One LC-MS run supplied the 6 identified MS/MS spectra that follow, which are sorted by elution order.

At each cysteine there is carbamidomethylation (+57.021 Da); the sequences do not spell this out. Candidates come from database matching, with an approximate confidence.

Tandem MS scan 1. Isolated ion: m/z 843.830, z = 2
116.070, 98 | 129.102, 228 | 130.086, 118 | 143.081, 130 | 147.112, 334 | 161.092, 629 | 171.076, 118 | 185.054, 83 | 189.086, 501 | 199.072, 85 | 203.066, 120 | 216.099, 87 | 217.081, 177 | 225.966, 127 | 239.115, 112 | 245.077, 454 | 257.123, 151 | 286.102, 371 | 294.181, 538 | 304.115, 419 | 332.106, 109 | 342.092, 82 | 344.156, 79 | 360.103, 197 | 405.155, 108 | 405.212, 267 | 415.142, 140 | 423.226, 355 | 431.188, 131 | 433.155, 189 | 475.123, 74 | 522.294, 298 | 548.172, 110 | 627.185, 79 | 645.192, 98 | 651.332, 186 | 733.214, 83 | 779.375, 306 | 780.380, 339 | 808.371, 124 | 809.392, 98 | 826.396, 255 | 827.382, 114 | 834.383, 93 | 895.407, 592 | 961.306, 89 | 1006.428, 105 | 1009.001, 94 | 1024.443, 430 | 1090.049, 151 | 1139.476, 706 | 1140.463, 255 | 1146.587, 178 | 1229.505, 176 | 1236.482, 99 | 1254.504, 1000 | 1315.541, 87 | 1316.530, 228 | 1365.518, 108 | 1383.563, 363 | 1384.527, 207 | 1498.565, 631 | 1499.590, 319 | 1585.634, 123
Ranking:
* TSDEDDEDEEVEFK, 99%
Molecular formula: C68H99N15O35 | Intensity explained: 71% | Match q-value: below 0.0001
Identified fragments:
116.070, 98 = unknown | 129.102, 228 = y1-H2O | 130.086, 118 = y1-NH3 | 143.081, 130 = unknown | 147.112, 334 = y1 | 161.092, 629 = a2 | 171.076, 118 = b2-H2O | 185.054, 83 = internal SD-H2O | 189.086, 501 = b2 | 199.072, 85 = unknown | 203.066, 120 = internal SD | 216.099, 87 = unknown | 217.081, 177 = internal DE-CO | 225.966, 127 = unknown | 239.115, 112 = unknown | 245.077, 454 = internal DE | 257.123, 151 = unknown | 286.102, 371 = b3-H2O | 294.181, 538 = y2 | 304.115, 419 = b3 | 332.106, 109 = unknown | 342.092, 82 = internal DED-H2O | 344.156, 79 = unknown | 360.103, 197 = internal DED | 405.155, 108 = unknown | 405.212, 267 = y3-H2O | 415.142, 140 = b4-H2O | 423.226, 355 = y3 | 431.188, 131 = unknown | 433.155, 189 = b4 | 475.123, 74 = unknown | 522.294, 298 = y4 | 548.172, 110 = unknown | 627.185, 79 = unknown | 645.192, 98 = b6-H2O | 651.332, 186 = y5 | 733.214, 83 = unknown | 779.375, 306 = unknown | 780.380, 339 = y6 | 808.371, 124 = unknown | 809.392, 98 = unknown | 826.396, 255 = unknown | 827.382, 114 = unknown | 834.383, 93 = unknown | 895.407, 592 = y7 | 961.306, 89 = unknown | 1006.428, 105 = y8-H2O | 1009.001, 94 = unknown | 1024.443, 430 = y8 | 1090.049, 151 = unknown | 1139.476, 706 = y9 | 1140.463, 255 = unknown | 1146.587, 178 = unknown | 1229.505, 176 = unknown | 1236.482, 99 = y10-H2O | 1254.504, 1000 = y10 | 1315.541, 87 = unknown | 1316.530, 228 = unknown | 1365.518, 108 = y11-H2O | 1383.563, 363 = y11 | 1384.527, 207 = unknown | 1498.565, 631 = y12 | 1499.590, 319 = unknown | 1585.634, 123 = y13

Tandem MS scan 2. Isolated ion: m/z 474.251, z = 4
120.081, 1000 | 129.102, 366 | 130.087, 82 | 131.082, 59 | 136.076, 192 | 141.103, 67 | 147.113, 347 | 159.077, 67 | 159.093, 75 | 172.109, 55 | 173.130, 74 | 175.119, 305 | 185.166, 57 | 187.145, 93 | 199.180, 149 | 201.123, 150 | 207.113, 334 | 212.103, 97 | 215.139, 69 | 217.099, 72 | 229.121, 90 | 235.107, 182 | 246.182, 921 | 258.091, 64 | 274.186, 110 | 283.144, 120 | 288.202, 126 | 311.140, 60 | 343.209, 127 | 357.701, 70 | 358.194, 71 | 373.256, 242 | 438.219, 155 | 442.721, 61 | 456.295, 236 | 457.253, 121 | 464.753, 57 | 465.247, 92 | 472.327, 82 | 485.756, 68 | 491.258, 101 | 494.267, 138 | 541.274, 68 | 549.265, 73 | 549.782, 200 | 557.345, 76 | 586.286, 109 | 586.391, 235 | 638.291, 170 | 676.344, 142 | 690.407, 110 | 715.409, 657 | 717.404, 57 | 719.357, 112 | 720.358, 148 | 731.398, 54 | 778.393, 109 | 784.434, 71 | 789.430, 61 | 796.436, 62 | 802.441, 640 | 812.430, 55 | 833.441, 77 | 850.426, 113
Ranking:
* KKEPEPNFQPLENPAR, 90%
Molecular formula: C84H132N24O26 | Intensity explained: 24% | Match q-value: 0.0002
Identified fragments:
120.081, 1000 = imm F | 129.102, 366 = b2++ | 130.087, 82 = unknown | 131.082, 59 = unknown | 136.076, 192 = unknown | 141.103, 67 = unknown | 147.113, 347 = unknown | 159.077, 67 = unknown | 159.093, 75 = unknown | 172.109, 55 = y3++ | 173.130, 74 = unknown | 175.119, 305 = y1 | 185.166, 57 = unknown | 187.145, 93 = unknown | 199.180, 149 = unknown | 201.123, 150 = unknown | 207.113, 334 = unknown | 212.103, 97 = unknown | 215.139, 69 = unknown | 217.099, 72 = unknown | 229.121, 90 = unknown | 235.107, 182 = unknown | 246.182, 921 = unknown | 258.091, 64 = unknown | 274.186, 110 = unknown | 283.144, 120 = unknown | 288.202, 126 = unknown | 311.140, 60 = unknown | 343.209, 127 = y3 | 357.701, 70 = unknown | 358.194, 71 = unknown | 373.256, 242 = unknown | 438.219, 155 = unknown | 442.721, 61 = unknown | 456.295, 236 = unknown | 457.253, 121 = y4 | 464.753, 57 = unknown | 465.247, 92 = unknown | 472.327, 82 = unknown | 485.756, 68 = b8++ | 491.258, 101 = unknown | 494.267, 138 = unknown | 541.274, 68 = b9-NH3++ | 549.265, 73 = unknown | 549.782, 200 = b9++ | 557.345, 76 = unknown | 586.286, 109 = y5 | 586.391, 235 = unknown | 638.291, 170 = unknown | 676.344, 142 = unknown | 690.407, 110 = unknown | 715.409, 657 = unknown | 717.404, 57 = unknown | 719.357, 112 = unknown | 720.358, 148 = unknown | 731.398, 54 = unknown | 778.393, 109 = unknown | 784.434, 71 = unknown | 789.430, 61 = unknown | 796.436, 62 = y7 | 802.441, 640 = unknown | 812.430, 55 = unknown | 833.441, 77 = unknown | 850.426, 113 = unknown

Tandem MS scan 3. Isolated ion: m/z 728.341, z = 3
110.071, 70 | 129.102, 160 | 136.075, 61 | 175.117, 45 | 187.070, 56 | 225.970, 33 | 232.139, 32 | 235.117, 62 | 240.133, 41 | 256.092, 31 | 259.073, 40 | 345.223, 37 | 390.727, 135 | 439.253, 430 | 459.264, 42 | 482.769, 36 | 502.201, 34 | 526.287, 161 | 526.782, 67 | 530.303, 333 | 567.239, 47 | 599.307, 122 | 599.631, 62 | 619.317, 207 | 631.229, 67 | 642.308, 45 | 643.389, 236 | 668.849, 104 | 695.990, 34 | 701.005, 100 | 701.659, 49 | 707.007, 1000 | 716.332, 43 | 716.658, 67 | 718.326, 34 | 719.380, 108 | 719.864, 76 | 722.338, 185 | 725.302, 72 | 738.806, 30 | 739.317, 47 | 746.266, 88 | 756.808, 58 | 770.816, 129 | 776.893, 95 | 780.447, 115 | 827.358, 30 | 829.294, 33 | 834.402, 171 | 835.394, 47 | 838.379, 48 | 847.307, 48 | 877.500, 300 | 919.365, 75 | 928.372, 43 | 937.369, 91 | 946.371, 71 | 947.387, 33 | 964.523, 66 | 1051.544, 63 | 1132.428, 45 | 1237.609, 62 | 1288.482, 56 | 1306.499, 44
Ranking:
* (pyro)-QM(ox)EKDDTVGESSPHIANIGR, 99%
Molecular formula: C89H143N27O35S | Intensity explained: 76% | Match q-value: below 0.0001
Identified fragments:
110.071, 70 = imm H | 129.102, 160 = unknown | 136.075, 61 = unknown | 175.117, 45 = y1 | 187.070, 56 = internal GE | 225.970, 33 = unknown | 232.139, 32 = y2 | 235.117, 62 = internal PH | 240.133, 41 = unknown | 256.092, 31 = unknown | 259.073, 40 = b2 | 345.223, 37 = y3 | 390.727, 135 = y7++ | 439.253, 430 = y8++ | 459.264, 42 = y4 | 482.769, 36 = y9++ | 502.201, 34 = b9++ | 526.287, 161 = y10++ | 526.782, 67 = unknown | 530.303, 333 = y5 | 567.239, 47 = b5-CH4SO | 599.307, 122 = unknown | 599.631, 62 = unknown | 619.317, 207 = y12++ | 631.229, 67 = b5 | 642.308, 45 = unknown | 643.389, 236 = y6 | 668.849, 104 = y13++ | 695.990, 34 = unknown | 701.005, 100 = unknown | 701.659, 49 = unknown | 707.007, 1000 = p-CH4SO+++ | 716.332, 43 = unknown | 716.658, 67 = unknown | 718.326, 34 = unknown | 719.380, 108 = y14++ | 719.864, 76 = unknown | 722.338, 185 = p-H2O+++ | 725.302, 72 = unknown | 738.806, 30 = unknown | 739.317, 47 = unknown | 746.266, 88 = b6 | 756.808, 58 = unknown | 770.816, 129 = b14++ | 776.893, 95 = y15++ | 780.447, 115 = y7 | 827.358, 30 = b15++ | 829.294, 33 = b7-H2O | 834.402, 171 = y16++ | 835.394, 47 = unknown | 838.379, 48 = unknown | 847.307, 48 = b7 | 877.500, 300 = y8 | 919.365, 75 = unknown | 928.372, 43 = b8-H2O | 937.369, 91 = unknown | 946.371, 71 = b8 | 947.387, 33 = unknown | 964.523, 66 = y9 | 1051.544, 63 = y10 | 1132.428, 45 = b10 | 1237.609, 62 = y12 | 1288.482, 56 = b12-H2O | 1306.499, 44 = b12

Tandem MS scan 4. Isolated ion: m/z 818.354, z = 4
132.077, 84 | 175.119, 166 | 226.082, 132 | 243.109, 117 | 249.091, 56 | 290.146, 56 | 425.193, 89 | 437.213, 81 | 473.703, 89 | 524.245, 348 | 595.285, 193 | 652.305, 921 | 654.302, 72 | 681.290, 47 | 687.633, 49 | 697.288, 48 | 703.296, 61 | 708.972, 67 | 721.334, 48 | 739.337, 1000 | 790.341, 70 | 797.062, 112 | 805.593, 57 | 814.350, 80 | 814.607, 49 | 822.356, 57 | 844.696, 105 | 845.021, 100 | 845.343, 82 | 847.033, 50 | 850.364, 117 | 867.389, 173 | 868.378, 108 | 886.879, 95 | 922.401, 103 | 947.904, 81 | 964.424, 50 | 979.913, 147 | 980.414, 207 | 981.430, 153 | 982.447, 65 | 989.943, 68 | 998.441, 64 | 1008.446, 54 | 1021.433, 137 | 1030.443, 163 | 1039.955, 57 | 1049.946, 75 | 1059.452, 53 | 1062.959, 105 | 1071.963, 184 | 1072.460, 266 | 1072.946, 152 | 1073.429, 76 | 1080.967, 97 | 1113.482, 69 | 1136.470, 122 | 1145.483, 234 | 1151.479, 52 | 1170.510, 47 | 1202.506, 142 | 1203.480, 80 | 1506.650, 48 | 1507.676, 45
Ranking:
* M(ox)TVAHM(ox)WFDNQIHEADTTENQSGASFDR, 99%
Molecular formula: C137H200N40O50S2 | Intensity explained: 72% | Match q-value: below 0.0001
Identified fragments:
132.077, 84 = unknown | 175.119, 166 = y1 | 226.082, 132 = unknown | 243.109, 117 = internal NQ | 249.091, 56 = b2 | 290.146, 56 = y2 | 425.193, 89 = y8-H2O++ | 437.213, 81 = y3 | 473.703, 89 = unknown | 524.245, 348 = y4 | 595.285, 193 = y5 | 652.305, 921 = y6 | 654.302, 72 = unknown | 681.290, 47 = unknown | 687.633, 49 = unknown | 697.288, 48 = b11++ | 703.296, 61 = b6 | 708.972, 67 = unknown | 721.334, 48 = y7-H2O | 739.337, 1000 = y7 | 790.341, 70 = unknown | 797.062, 112 = unknown | 805.593, 57 = unknown | 814.350, 80 = y15++ | 814.607, 49 = unknown | 822.356, 57 = b13++ | 844.696, 105 = b21+++ | 845.021, 100 = unknown | 845.343, 82 = unknown | 847.033, 50 = unknown | 850.364, 117 = y8-NH3 | 867.389, 173 = y8 | 868.378, 108 = unknown | 886.879, 95 = b14++ | 922.401, 103 = b15++ | 947.904, 81 = unknown | 964.424, 50 = y9-NH3 | 979.913, 147 = b16++ | 980.414, 207 = b16++ iso1 | 981.430, 153 = y9 | 982.447, 65 = unknown | 989.943, 68 = unknown | 998.441, 64 = unknown | 1008.446, 54 = unknown | 1021.433, 137 = b17-H2O++ | 1030.443, 163 = b17++ | 1039.955, 57 = unknown | 1049.946, 75 = unknown | 1059.452, 53 = unknown | 1062.959, 105 = unknown | 1071.963, 184 = b18-H2O++ | 1072.460, 266 = b18-NH3++ | 1072.946, 152 = unknown | 1073.429, 76 = unknown | 1080.967, 97 = b18++ | 1113.482, 69 = unknown | 1136.470, 122 = b19-H2O++ | 1145.483, 234 = b19++ | 1151.479, 52 = b9 | 1170.510, 47 = unknown | 1202.506, 142 = b20++ | 1203.480, 80 = unknown | 1506.650, 48 = b12 | 1507.676, 45 = unknown

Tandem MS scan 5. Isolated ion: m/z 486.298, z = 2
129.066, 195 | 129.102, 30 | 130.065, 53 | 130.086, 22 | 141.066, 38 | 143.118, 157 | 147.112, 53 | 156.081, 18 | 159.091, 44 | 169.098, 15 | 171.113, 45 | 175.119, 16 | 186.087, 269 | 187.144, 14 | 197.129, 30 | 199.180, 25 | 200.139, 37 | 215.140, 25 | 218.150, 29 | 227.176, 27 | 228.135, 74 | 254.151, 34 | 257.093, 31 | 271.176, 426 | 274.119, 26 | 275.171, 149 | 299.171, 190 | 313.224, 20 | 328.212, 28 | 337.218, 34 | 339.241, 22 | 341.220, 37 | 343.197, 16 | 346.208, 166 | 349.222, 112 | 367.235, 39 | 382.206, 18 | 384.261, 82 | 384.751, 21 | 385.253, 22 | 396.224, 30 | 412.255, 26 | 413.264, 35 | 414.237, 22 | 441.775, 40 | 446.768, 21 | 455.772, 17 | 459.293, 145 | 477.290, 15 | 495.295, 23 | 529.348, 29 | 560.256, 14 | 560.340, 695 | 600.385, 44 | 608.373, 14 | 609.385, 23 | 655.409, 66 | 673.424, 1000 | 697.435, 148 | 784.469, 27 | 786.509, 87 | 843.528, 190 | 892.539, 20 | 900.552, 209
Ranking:
* AGGLLTLAGAK, 99%
Molecular formula: C43H78N12O13 | Intensity explained: 84% | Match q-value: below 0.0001
Identified fragments:
129.066, 195 = b2 | 129.102, 30 = y1-H2O | 130.065, 53 = unknown | 130.086, 22 = y1-NH3 | 141.066, 38 = unknown | 143.118, 157 = internal GL-CO | 147.112, 53 = y1 | 156.081, 18 = unknown | 159.091, 44 = unknown | 169.098, 15 = unknown | 171.113, 45 = internal GL | 175.119, 16 = unknown | 186.087, 269 = b3 | 187.144, 14 = internal LT-CO | 197.129, 30 = internal LT-H2O | 199.180, 25 = internal LL-CO | 200.139, 37 = y2-H2O | 215.140, 25 = internal LT | 218.150, 29 = y2 | 227.176, 27 = internal LL | 228.135, 74 = internal GGL | 254.151, 34 = unknown | 257.093, 31 = unknown | 271.176, 426 = a4 | 274.119, 26 = unknown | 275.171, 149 = y3 | 299.171, 190 = b4 | 313.224, 20 = unknown | 328.212, 28 = y7-H2O++ | 337.218, 34 = y7++ | 339.241, 22 = unknown | 341.220, 37 = internal GGLL | 343.197, 16 = internal TLAG | 346.208, 166 = y4 | 349.222, 112 = unknown | 367.235, 39 = unknown | 382.206, 18 = unknown | 384.261, 82 = a5 | 384.751, 21 = y8-H2O++ | 385.253, 22 = unknown | 396.224, 30 = unknown | 412.255, 26 = b5 | 413.264, 35 = y9-H2O++ | 414.237, 22 = unknown | 441.775, 40 = y10-H2O++ | 446.768, 21 = unknown | 455.772, 17 = unknown | 459.293, 145 = y5 | 477.290, 15 = p-H2O++ | 495.295, 23 = b6-H2O | 529.348, 29 = unknown | 560.256, 14 = unknown | 560.340, 695 = y6 | 600.385, 44 = unknown | 608.373, 14 = b7-H2O | 609.385, 23 = unknown | 655.409, 66 = y7-H2O | 673.424, 1000 = y7 | 697.435, 148 = unknown | 784.469, 27 = unknown | 786.509, 87 = y8 | 843.528, 190 = y9 | 892.539, 20 = unknown | 900.552, 209 = y10

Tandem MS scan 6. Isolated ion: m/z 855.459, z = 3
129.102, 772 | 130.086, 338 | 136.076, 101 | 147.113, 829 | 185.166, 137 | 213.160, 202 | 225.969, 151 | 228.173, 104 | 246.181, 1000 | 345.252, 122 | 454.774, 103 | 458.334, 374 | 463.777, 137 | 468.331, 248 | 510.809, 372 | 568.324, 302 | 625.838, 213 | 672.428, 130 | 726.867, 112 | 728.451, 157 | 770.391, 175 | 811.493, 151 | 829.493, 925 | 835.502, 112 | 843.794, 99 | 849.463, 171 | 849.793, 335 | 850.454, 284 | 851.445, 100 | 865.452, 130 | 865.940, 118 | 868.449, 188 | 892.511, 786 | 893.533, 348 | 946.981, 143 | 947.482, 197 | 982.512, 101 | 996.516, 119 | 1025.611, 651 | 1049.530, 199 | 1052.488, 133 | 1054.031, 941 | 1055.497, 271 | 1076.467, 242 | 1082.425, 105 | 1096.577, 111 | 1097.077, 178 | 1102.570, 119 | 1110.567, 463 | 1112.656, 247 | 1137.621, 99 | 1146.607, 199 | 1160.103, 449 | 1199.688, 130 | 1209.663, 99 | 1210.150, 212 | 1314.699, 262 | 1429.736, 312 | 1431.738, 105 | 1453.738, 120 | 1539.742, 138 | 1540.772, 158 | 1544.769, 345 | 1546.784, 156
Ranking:
* LVVRPYTPVSSDDDKGYVDLVVK, 99%
Molecular formula: C116H186N28O37 | Intensity explained: 78% | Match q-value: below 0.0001
Identified fragments:
129.102, 772 = y1-H2O | 130.086, 338 = y1-NH3 | 136.076, 101 = imm Y | 147.113, 829 = y1 | 185.166, 137 = a2 | 213.160, 202 = b2 | 225.969, 151 = unknown | 228.173, 104 = y2-H2O | 246.181, 1000 = y2 | 345.252, 122 = y3 | 454.774, 103 = b8-H2O++ | 458.334, 374 = y4 | 463.777, 137 = b8++ | 468.331, 248 = b4 | 510.809, 372 = y9++ | 568.324, 302 = y10++ | 625.838, 213 = y11++ | 672.428, 130 = y6 | 726.867, 112 = y13++ | 728.451, 157 = b6 | 770.391, 175 = y14++ | 811.493, 151 = b7-H2O | 829.493, 925 = b7 | 835.502, 112 = y7 | 843.794, 99 = unknown | 849.463, 171 = p-H2O+++ | 849.793, 335 = p-NH3+++ | 850.454, 284 = unknown | 851.445, 100 = unknown | 865.452, 130 = b16++ | 865.940, 118 = unknown | 868.449, 188 = y16++ | 892.511, 786 = y8 | 893.533, 348 = unknown | 946.981, 143 = b17++ | 947.482, 197 = b17++ iso1 | 982.512, 101 = unknown | 996.516, 119 = b18++ | 1025.611, 651 = b9 | 1049.530, 199 = unknown | 1052.488, 133 = unknown | 1054.031, 941 = b19++ | 1055.497, 271 = unknown | 1076.467, 242 = unknown | 1082.425, 105 = unknown | 1096.577, 111 = unknown | 1097.077, 178 = unknown | 1102.570, 119 = unknown | 1110.567, 463 = b20++ | 1112.656, 247 = b10 | 1137.621, 99 = unknown | 1146.607, 199 = unknown | 1160.103, 449 = b21++ | 1199.688, 130 = b11 | 1209.663, 99 = unknown | 1210.150, 212 = unknown | 1314.699, 262 = b12 | 1429.736, 312 = b13 | 1431.738, 105 = unknown | 1453.738, 120 = unknown | 1539.742, 138 = y14 | 1540.772, 158 = unknown | 1544.769, 345 = b14 | 1546.784, 156 = unknown

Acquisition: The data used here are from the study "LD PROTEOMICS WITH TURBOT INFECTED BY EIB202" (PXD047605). The sample is from Scophthalmus maximus. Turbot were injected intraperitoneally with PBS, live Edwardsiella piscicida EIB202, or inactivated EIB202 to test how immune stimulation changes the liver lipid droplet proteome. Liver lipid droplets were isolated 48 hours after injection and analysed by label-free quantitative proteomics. Sample details: material: liver lipid droplets; time: 48 hours post-injection; treatment: PBS injection (control). Peptides were generated by digestion with trypsin. How were the spectra acquired? On Q Exactive HF, using HCD.